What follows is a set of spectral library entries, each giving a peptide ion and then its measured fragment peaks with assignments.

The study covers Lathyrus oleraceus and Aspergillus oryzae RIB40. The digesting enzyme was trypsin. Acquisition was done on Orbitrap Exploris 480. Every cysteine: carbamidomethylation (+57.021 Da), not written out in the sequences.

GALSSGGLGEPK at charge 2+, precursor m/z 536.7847
    120.081 = 84
    126.056 = 58
    127.040 = 61
    129.067 = 71 b2
    130.087 = 88 y1-NH3
    136.076 = 170
    140.070 = 262
    140.864 = 47
    147.114 = 52 y1
    148.063 = 70
    148.076 = 338
    149.046 = 330
    165.052 = 46
    167.056 = 96
    173.129 = 67
    175.119 = 71
    201.123 = 132
    204.135 = 55
    213.123 = 63
    223.064 = 84
    239.096 = 91
    242.082 = 54
    242.150 = 86 b3
    244.167 = 206 y2
    249.126 = 56
    251.068 = 913
    281.051 = 544
    287.139 = 585
    288.119 = 194
    290.112 = 63
    293.117 = 63
    299.062 = 999
    301.188 = 116
    329.175 = 50
    341.018 = 93
    344.975 = 81
    359.029 = 115
    375.120 = 72
    415.039 = 481
    430.230 = 54 y4
    452.037 = 51
    499.278 = 54 y11-H2O 2+
    503.112 = 73
    508.296 = 66
    539.263 = 125
    654.195 = 63
    657.363 = 147 y7
    680.277 = 69
    744.392 = 263 y8
    744.789 = 60
    786.427 = 86
    831.418 = 347 y9
    883.341 = 52
    945.497 = 55
    960.465 = 54
Confidence in the match: firm

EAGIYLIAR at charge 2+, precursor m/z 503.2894
    120.081 = 14
    129.102 = 80
    130.086 = 38
    133.061 = 16
    133.085 = 15
    136.076 = 125 Y immonium
    143.118 = 258 int. GI-CO
    143.132 = 16
    147.113 = 14
    149.045 = 124
    155.082 = 94
    158.093 = 12 y1-NH3
    167.056 = 62
    171.112 = 12 int. GI
    173.092 = 224 a2
    175.119 = 107 y1
    183.076 = 166 b2-H2O
    186.089 = 11
    199.179 = 11
    201.088 = 70 b2
    201.125 = 15
    212.103 = 73
    214.155 = 11
    221.083 = 40
    229.130 = 34 y2-NH3
    239.095 = 24
    240.098 = 28 b3-H2O
    246.156 = 119 y2
    249.159 = 55 int. IY-CO
    251.068 = 11
    258.108 = 113 b3
    275.206 = 16
    277.155 = 65 int. IY
    281.052 = 103
    299.061 = 214
    307.177 = 16
    318.198 = 13 y5 2+
    325.187 = 299
    334.176 = 20 int. GIY
    341.014 = 12
    342.212 = 19 y3-NH3
    343.196 = 41 a4
    344.977 = 55
    353.182 = 127 b4-H2O
    359.030 = 38
    359.240 = 223 y3
    371.193 = 16 b4
    388.295 = 13
    390.238 = 14 int. IYL
    415.037 = 112
    447.258 = 13 int. GIYL
    472.239 = 18
    472.325 = 340 y4
    516.245 = 44 b5-H2O
    575.354 = 12
    618.368 = 17 y5-NH3
    635.389 = 999 y5
    748.476 = 69 y6
    805.293 = 12
    805.494 = 372 y7
    876.524 = 37 y8
Confidence in the match: firm

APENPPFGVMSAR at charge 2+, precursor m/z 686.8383
    126.055 = 38
    136.075 = 203
    141.102 = 183 a2
    147.113 = 68
    169.098 = 145 b2
    183.149 = 74
    199.109 = 55 int. PE-CO
    214.121 = 59
    216.099 = 51
    223.108 = 60
    226.083 = 38
    227.102 = 119 int. PE
    251.102 = 456
    277.957 = 41
    279.097 = 78
    280.129 = 77 b3-H2O
    298.138 = 75 b3
    313.150 = 59
    341.145 = 191 int. PEN
    346.833 = 40
    367.160 = 78
    384.189 = 89 a4
    395.156 = 104 b4-NH3
    404.198 = 213
    412.184 = 215 b4
    432.724 = 111 y8 2+
    464.227 = 82 y4
    481.250 = 846 y9 2+
    509.242 = 51 b5
    521.746 = 59
    563.298 = 40 y5
    567.263 = 68
    620.322 = 103 y6
    651.324 = 91 y12 2+
    651.826 = 108 y12 2+ 13C
    664.328 = 83
    726.275 = 40
    767.394 = 77 y7
    827.351 = 71
    858.504 = 51
    864.446 = 500 y8
    961.493 = 999 y9
    1045.569 = 59
    1065.438 = 48
    1075.531 = 283 y10
    1102.476 = 79
    1103.453 = 112
    1204.566 = 178 y11
    1205.587 = 66
    1215.546 = 81
    1313.590 = 54
Confidence in the match: firm